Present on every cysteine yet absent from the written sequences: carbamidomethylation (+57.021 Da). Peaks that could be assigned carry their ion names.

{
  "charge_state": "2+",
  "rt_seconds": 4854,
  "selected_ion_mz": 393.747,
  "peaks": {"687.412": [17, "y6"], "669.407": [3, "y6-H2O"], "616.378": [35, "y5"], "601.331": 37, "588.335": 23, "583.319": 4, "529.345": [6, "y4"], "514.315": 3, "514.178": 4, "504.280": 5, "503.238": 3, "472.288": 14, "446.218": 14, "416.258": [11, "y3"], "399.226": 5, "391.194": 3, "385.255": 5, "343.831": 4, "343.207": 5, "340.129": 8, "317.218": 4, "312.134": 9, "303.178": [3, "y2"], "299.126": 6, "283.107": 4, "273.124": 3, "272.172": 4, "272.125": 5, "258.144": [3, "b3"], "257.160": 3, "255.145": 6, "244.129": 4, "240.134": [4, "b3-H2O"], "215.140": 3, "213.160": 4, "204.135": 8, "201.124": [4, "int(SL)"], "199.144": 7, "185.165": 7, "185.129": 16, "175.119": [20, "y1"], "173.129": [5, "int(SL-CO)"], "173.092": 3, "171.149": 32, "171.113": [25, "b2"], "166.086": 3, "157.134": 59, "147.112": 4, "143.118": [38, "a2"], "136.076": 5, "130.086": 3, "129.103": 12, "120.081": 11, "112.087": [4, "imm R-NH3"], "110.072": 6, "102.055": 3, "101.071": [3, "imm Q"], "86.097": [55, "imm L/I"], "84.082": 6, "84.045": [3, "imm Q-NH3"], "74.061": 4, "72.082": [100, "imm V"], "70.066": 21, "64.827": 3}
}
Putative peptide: VASLLQR - 98%
Chemical formula: C34H63N11O10
Share of listed intensity explained: 45%
Bond coverage: 6 of 6
Measured neutral mass: 785.479 Da
Order not shown by the fragments: none

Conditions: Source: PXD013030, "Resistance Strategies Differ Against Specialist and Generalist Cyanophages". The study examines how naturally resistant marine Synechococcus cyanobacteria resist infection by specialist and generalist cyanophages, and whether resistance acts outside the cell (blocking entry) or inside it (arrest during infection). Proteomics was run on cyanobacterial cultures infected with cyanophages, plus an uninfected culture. Proteins were subjected to digestion with trypsin. The measurements used Q Exactive as the mass spectrometer and HCD for fragmentation.